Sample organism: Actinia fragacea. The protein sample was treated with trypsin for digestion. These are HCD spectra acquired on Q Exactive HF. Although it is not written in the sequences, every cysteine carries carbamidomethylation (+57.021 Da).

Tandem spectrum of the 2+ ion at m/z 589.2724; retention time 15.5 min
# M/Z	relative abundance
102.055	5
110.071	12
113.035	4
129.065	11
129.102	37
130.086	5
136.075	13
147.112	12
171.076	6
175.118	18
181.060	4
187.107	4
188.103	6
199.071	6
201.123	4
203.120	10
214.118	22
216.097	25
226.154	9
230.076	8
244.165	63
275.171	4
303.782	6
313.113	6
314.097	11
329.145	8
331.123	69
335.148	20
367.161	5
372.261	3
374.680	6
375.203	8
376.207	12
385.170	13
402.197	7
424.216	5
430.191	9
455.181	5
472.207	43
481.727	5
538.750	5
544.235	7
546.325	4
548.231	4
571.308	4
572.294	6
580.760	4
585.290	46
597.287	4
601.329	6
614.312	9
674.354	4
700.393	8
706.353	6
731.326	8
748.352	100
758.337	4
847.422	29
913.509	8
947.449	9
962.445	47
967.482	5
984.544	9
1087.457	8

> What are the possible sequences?
TNDVYLHCR
Confidence: 99%

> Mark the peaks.
Imm-H at 110.071; Imm-Y at 136.075; y1 at 175.118; a2 at 188.103; b2-NH3 at 199.071; b2 at 216.097; internal ND at 230.076; b3-H2O at 313.113; b3-NH3 at 314.097; internal NDV at 329.145; b3 at 331.123; y2 at 335.148; y5^2+ at 374.680; a4 at 402.197; y6^2+ at 424.216; b4 at 430.191; y3-NH3 at 455.181; y3 at 472.207; y7^2+ at 481.727; y8^2+ at 538.750; prec-NH3^2+ at 580.760; y4 at 585.290; y5-NH3 at 731.326; y5 at 748.352; y6 at 847.422; y7 at 962.445

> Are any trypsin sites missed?
It has none.

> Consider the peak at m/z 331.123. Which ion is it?
The ion at m/z 331.123 is b3, corresponding to the first 3 residues (TND), charge 1+.